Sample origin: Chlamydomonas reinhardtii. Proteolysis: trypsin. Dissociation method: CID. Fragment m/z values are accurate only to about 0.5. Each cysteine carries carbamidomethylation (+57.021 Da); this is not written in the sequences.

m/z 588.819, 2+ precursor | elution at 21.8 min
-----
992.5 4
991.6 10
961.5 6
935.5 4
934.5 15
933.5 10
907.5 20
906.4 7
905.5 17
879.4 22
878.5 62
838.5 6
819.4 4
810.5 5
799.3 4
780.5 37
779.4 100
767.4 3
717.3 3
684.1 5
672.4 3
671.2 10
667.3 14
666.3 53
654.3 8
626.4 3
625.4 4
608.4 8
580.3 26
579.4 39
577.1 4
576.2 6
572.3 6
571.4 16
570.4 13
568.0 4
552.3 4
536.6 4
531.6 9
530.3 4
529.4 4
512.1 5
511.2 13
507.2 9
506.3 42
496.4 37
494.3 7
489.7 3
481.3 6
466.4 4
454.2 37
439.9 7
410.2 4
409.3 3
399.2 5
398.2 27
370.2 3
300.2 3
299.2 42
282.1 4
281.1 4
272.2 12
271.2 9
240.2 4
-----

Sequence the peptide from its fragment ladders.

The precursor is at m/z 588.819, its charge is 2+, and its neutral mass is 1175.623 Da.

y fragments, read from the C-terminus, starting with one water and one proton (19.018):
y2 272.2: +253.2 = a gap that could be P + R
y3 409.3: +137.1 = H
y4 506.3: +97.0 = P
y5 666.3: +160.0 = C(+57.02)
y6 779.4: +113.1 = L/I
y7 878.5: +99.1 = V
y8 991.6: +113.1 = L/I
MH+ minus the last y ion: 185.0 = a gap that could be A + N, or G + K/Q

Reading from the N-terminal end, the b series starts at a proton (1.007):
b? 299.2: +298.2 = a gap, not read here
b? 398.2: +99.0 = V
b? 511.2: +113.0 = L/I
b? 671.2: +160.0 = C(+57.02)
b? 905.5: +234.3 = a gap that could be A + Y, or F + S, or H + P, or M(+15.99) + S
Between the last b ion and the whole peptide (MH+ - H2O): 253.1 = a gap that could be P + R

That gives <185.0>LVLCPH<253.2>; these steps do not settle the rest. Read L as L or I.

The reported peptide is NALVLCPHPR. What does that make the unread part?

- NA: calculated 185.080, observed 185.0
- PR: calculated 253.154, observed 253.2
Calculated mass 1175.623 Da; observed 1175.623 Da.

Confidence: 0.99
Ion assignments: y2 272.2 | y3 409.3 | y4 506.3 | y5 666.3 | y6 779.4 | y7 878.5 | y8 991.6 | y8++ 496.4 | b3 299.2 | b4 398.2 | b5 511.2 | b6 671.2 | b8 905.5 | b3-H2O 281.1 | b5-NH3 494.3 | b6-NH3 654.3 | a3 271.2 | a4 370.2 | precursor-H2O++ 579.4 | b4 iso1 399.2 | y4 iso1 507.2 | b5 iso1 512.1 | y5 iso1 667.3 | y6 iso1 780.5 | y7 iso1 879.4 | b8 iso1 906.4 | y8 iso1 992.5